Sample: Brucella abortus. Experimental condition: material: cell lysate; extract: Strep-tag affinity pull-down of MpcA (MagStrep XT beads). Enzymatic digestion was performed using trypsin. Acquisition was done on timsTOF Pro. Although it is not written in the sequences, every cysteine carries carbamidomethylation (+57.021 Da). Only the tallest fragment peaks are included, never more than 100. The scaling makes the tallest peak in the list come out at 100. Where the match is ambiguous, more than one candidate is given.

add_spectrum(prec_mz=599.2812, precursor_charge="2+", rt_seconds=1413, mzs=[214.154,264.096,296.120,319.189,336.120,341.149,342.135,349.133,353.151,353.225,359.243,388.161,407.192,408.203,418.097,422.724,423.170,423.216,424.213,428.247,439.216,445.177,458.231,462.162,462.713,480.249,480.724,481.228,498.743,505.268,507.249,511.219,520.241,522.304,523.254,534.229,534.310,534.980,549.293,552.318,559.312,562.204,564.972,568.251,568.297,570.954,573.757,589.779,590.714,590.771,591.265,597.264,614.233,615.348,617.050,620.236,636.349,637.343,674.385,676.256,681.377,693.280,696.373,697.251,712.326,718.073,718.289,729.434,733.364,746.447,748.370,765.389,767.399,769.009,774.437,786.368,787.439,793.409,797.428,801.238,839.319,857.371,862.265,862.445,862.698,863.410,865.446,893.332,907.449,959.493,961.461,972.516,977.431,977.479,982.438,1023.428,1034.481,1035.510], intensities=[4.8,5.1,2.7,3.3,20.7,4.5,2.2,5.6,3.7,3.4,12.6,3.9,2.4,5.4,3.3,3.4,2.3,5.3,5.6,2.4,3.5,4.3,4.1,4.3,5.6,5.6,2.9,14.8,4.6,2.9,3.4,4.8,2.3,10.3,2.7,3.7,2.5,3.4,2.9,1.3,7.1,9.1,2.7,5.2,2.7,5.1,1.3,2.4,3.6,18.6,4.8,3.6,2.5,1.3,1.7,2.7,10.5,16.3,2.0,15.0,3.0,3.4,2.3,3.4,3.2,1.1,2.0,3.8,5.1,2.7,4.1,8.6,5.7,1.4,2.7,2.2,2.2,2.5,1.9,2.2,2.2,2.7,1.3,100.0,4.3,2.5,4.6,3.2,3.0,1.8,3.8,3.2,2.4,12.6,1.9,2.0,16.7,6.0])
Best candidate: YGDPENYALR - 99%
Modifications: none | Calculated monoisotopic mass: 1196.5462 Da | Precursor error: +1.4 ppm | Explained intensity: 48% | Bonds covered: 8 of 9 | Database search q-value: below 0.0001 | Taxon: Brucella abortus | Observed mass: 1196.548 Da | Order taken from the database: A8-L9
Ions assigned: 336.120 [b3], 341.149 [int. PEN], 359.243 [y3], 422.724 [y7-H2O++], 423.216 [y7-NH3++], 480.724 [y8-NH3++], 505.268 [y4-NH3], 522.304 [y4], 562.204 [b5], 590.771 [precursor-NH3++], 636.349 [y5], 676.256 [b6], 748.370 [y6-NH3], 765.389 [y6], 839.319 [b7], 862.445 [y7], 893.332 [b8-NH3], 977.479 [y8], 1023.428 [b9], 1034.481 [y9]